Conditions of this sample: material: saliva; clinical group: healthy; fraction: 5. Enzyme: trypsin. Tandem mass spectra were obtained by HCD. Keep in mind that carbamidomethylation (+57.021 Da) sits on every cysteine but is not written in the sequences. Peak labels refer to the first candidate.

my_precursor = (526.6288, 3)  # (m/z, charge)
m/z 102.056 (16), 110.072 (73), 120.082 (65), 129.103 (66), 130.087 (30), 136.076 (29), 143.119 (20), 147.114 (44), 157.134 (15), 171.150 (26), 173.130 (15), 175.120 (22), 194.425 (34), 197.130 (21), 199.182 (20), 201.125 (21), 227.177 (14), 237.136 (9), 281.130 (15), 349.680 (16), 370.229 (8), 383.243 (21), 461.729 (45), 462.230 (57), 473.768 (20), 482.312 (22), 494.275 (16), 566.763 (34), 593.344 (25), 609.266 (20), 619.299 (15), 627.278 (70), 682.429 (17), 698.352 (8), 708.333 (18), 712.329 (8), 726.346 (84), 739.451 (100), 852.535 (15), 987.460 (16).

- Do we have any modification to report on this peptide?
  Yes, it has deamidation on Q6.

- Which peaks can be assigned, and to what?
  147.114: y_1, 383.243: y_3, 482.312: y_4, 682.429: y_6, 739.451: y_7, 370.229: y_7++, 852.535: y_8, 627.278: b_6, 726.346: b_7, 129.103: y_1-H2O, 130.087: y_1-NH3, 609.266: b_6-H2O, 708.333: b_7-H2O, 698.352: a_7, 173.130: int(SL-CO), 201.125: int(SL), 237.136: int(VH), 110.072: immonium H

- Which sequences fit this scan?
  1. TTHTGQ(+0.98)VLGSLVHVK (99%)

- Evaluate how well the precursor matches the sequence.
  Theory gives m/z 526.6264; the error is then +4.6 ppm.

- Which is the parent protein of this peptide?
  Cocaine esterase (CES2, O00748), residues 35 to 49.

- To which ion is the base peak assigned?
  The identity of the m/z 739.451 peak is y_7: the last 7 residues (GSLVHVK), charge 1+.

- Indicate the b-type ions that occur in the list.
  b6 and b7.